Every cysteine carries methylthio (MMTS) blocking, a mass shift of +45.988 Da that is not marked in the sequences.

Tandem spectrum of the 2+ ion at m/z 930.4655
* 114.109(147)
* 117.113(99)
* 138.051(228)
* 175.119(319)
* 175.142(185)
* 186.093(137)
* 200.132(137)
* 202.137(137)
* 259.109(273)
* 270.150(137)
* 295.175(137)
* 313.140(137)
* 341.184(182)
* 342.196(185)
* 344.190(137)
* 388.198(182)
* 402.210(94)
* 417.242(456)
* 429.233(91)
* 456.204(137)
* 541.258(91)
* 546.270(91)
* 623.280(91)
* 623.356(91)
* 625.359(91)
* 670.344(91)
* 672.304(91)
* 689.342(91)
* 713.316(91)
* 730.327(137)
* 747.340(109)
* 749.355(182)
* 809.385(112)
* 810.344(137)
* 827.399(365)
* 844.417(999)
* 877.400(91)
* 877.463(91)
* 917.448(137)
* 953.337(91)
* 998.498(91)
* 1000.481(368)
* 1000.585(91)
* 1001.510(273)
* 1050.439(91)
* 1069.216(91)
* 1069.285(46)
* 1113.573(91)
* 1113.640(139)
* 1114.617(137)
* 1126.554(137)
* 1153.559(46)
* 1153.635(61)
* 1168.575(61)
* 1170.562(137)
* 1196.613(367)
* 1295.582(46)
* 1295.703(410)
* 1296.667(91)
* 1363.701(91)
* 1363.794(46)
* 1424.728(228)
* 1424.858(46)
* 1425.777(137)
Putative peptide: GSNIEVM(ox)LGVPNTDLER, probability 0.99
Mods: oxidation on M7
Source protein: glucan endo-1,3-beta-D-glucosidase (COLO4_21320, A0A1R3IU39)
Residues: 54-70
Protein's organism: Corchorus olitorius
Precursor neutral mass: 1858.916 Da
Order not shown by the fragments: G1-N3, I4-M7, N12-D14, L15-E16
Assigned peaks: 844.417: y7 | 417.242: y3 | 1295.703: y12-CH4SO | 1000.481: y9 | 827.399: y7-NH3 | 175.119: y1 | 259.109: b3 | 1424.728: y13-CH4SO | 730.327: b7-NH3 | 917.448: b9 | 747.340: b7 | 541.258: internal PNTDL | 998.498: b10-H2O | 1113.573: b11

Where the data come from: Organism(s): Corchorus olitorius. Conditions of this sample: run type: fraction series; material: seedling extracellular matrix; extract: CaCl2-extracted cell wall proteins; itraq mix: uninfected control (114), Macrophomina phaseolina infected 24 h (115), 48 h (116), 96 h (117); fraction: SCX fraction 8. The peptides result from digestion with trypsin. Instrument used: TripleTOF 6600.